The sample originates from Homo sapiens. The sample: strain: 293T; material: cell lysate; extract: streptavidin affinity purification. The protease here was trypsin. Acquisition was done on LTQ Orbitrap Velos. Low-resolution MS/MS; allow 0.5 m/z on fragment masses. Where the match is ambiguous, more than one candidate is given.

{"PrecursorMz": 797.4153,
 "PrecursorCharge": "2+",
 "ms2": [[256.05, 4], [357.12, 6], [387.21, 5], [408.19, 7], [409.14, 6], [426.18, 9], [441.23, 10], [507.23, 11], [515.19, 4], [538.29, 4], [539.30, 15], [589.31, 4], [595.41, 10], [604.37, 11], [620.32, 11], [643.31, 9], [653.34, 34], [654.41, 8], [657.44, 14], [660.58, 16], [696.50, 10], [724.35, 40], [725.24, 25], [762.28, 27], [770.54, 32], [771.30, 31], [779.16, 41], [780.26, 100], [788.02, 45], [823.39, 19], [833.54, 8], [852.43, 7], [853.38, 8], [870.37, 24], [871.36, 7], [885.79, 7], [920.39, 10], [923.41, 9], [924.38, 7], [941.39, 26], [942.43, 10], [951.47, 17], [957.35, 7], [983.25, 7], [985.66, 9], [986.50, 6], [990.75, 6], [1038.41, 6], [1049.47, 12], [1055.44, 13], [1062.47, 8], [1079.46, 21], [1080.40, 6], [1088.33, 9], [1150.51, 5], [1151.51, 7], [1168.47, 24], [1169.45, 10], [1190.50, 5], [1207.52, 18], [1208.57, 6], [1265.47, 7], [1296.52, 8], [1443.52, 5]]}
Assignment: DSAIQQQVANLQM[+15.9949]K[+4.0251] - 0.99
Modified residues: oxidation on M13 and a SILAC label on K14; Formula: C65H108[2H]4N20O24S; Calculated monoisotopic mass: 1592.8130 Da; Bonds covered: 11 of 13; Protein: Cytoplasmic dynein 1 heavy chain 1 (DYNC1H1, Q14204); Location: 1229-1242
Marked peaks: [(256.05, "b3-18"), (387.21, "b4"), (408.19, "y3-18"), (426.18, "y3"), (515.19, "b5"), (539.30, "y4"), (604.37, "y10(2+)"), (643.31, "b6"), (653.34, "y5"), (654.41, "y5 13C"), (696.50, "y12(2+)"), (724.35, "y6"), (725.24, "y6 13C"), (788.02, "parent-18(2+)"), (823.39, "y7"), (852.43, "b8-18"), (853.38, "b8-17"), (870.37, "b8"), (871.36, "b8 13C"), (923.41, "b9-18"), (941.39, "b9"), (942.43, "b9 13C"), (951.47, "y8"), (1038.41, "b10-17"), (1055.44, "b10"), (1062.47, "y9-17"), (1079.46, "y9"), (1080.40, "y9 13C"), (1150.51, "b11-18"), (1151.51, "b11-17"), (1168.47, "b11"), (1169.45, "b11 13C"), (1190.50, "y10-17"), (1207.52, "y10"), (1208.57, "y10 13C"), (1296.52, "b12"), (1443.52, "b13")]